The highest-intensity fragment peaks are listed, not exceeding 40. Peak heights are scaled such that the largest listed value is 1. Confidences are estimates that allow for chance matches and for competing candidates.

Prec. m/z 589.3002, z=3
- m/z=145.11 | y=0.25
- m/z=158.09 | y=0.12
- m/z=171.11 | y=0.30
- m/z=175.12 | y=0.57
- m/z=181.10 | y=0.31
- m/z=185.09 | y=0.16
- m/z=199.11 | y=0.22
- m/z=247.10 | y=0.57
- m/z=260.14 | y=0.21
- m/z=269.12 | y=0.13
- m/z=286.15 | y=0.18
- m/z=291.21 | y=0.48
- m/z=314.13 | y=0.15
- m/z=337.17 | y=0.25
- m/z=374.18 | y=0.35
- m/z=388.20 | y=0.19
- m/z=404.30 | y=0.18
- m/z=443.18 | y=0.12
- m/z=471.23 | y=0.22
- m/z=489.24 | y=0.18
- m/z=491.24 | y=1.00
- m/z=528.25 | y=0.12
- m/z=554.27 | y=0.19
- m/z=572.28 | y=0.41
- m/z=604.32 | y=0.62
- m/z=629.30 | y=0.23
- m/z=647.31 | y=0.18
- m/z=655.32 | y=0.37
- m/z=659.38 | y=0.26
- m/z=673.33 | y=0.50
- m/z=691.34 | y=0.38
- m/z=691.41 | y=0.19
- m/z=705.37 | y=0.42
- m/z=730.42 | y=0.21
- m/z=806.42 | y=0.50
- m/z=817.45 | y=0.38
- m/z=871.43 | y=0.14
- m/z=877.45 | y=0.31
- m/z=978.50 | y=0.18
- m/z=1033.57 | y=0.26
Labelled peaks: 175.12 -> y(1) | 491.24 -> y(4) | 604.32 -> y(5) | 705.37 -> y(6) | 806.42 -> y(7) | 877.45 -> y(8) | 978.50 -> y(9) | 260.14 -> b(1) | 388.20 -> b(2) | 489.24 -> b(3) | 691.34 -> b(5) | 158.09 -> y(1)-NH3 | 286.15 -> y(2)-NH3 | 471.23 -> b(3)-H2O | 572.28 -> b(4)-H2O | 673.33 -> b(5)-H2O | 871.43 -> b(7)-H2O | 171.11 -> int. IG | 181.10 -> int. TP-H2O | 199.11 -> int. TP | 145.11 -> cleaved tag
Call: [+144.1021]-DQTTTPTATTIGMQR (confidence 99%)
Molecular formula: C69[13C]3H124N21[15N]O27S
Mass error: -0.6 ppm
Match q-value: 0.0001
Precursor neutral mass: 1764.879 Da
Termini: one end was not made by the enzyme
Residues whose order the peaks leave open: G12-Q14

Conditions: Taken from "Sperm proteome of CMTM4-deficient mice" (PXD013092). The sample analysed here came from Mus musculus. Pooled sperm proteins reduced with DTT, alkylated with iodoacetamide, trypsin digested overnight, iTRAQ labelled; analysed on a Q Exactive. Recorded for this sample: material: sperm; itraq mix: Cmtm4 knockout and wild type. The proteins had been digested by trypsin. Data acquired on Q Exactive.